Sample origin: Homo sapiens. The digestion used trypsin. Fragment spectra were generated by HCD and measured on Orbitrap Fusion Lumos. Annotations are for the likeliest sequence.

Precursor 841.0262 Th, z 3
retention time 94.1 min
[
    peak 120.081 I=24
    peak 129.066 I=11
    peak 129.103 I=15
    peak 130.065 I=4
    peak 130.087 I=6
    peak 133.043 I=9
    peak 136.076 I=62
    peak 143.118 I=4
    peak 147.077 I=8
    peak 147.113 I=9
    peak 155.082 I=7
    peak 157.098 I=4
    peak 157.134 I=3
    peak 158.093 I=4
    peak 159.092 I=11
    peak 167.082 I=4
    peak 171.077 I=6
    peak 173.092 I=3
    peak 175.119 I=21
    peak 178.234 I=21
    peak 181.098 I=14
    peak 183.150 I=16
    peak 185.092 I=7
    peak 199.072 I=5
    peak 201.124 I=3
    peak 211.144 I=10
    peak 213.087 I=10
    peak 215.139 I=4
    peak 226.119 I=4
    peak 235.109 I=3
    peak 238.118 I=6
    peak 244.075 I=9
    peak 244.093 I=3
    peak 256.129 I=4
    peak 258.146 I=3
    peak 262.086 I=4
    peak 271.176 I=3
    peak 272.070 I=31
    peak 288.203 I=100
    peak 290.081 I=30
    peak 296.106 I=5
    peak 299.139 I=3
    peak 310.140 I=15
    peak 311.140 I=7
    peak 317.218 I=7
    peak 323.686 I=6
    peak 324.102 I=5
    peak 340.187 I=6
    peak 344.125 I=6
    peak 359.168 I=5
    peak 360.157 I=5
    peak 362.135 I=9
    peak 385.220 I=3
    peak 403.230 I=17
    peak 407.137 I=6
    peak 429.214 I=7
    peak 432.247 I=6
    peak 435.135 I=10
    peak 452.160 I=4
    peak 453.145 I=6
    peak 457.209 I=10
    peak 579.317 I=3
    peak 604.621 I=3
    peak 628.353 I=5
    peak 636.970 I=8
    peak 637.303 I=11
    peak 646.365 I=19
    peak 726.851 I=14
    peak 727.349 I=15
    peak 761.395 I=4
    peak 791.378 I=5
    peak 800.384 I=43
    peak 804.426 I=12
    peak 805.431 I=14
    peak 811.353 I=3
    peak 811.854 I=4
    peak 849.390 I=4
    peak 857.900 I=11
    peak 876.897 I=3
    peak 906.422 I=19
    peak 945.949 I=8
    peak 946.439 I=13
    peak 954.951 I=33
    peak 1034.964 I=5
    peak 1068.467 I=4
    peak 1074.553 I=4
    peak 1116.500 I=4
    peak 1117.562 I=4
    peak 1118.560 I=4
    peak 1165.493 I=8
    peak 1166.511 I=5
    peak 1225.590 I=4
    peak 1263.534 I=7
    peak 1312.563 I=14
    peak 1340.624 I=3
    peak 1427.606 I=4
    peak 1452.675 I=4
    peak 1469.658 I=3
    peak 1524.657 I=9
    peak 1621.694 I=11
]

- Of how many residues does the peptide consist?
  It contains 20 residues.

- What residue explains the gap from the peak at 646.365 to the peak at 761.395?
  The difference is 115.030, which corresponds to aspartate (D), residue mass 115.027.

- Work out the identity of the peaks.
  175.119 [y1]; 288.203 [y2]; 403.230 [y3]; 646.365 [y5]; 323.686 [y5++]; 761.395 [y6]; 726.851 [y12++]; 800.384 [y13++]; 857.900 [y14++]; 906.422 [y15++]; 954.951 [y16++]; 1034.964 [y17++]; 1116.500 [y18++]; 290.081 [b2]; 453.145 [b3]; 158.093 [y1-NH3]; 271.176 [y2-NH3]; 385.220 [y3-H2O]; 628.353 [y5-H2O]; 791.378 [y13-H2O++]; 849.390 [y14-NH3++]; 945.949 [y16-H2O++]; 946.439 [y16-NH3++]; 272.070 [b2-H2O]; 435.135 [b3-H2O]; 262.086 [a2]; 157.098 [internal PS-CO]; 167.082 [internal PS-H2O]; 185.092 [internal PS]; 213.087 [internal PD]; 238.118 [internal PSA-H2O]; 256.129 [internal PSA]; 296.106 [internal C[+57.0215]Y-CO]; 310.140 [internal PPD]; 324.102 [internal C[+57.0215]Y]; 359.168 [internal DSR]; 360.157 [internal PDF]; 457.209 [internal PPDF]; 120.081 [immonium F]; 133.043 [immonium C(cam)]; 136.076 [immonium Y]; 727.349 [y12++ M+1]

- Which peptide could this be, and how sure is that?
    EC[+57.0215]YC[+57.0215]PPDFPSALYC[+57.0215]DSRN[+0.9840]LR, 0.99

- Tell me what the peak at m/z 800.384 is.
  The identity of the m/z 800.384 peak is y13++: the last 13 residues (FPSALYCDSRNLR), charge 2+.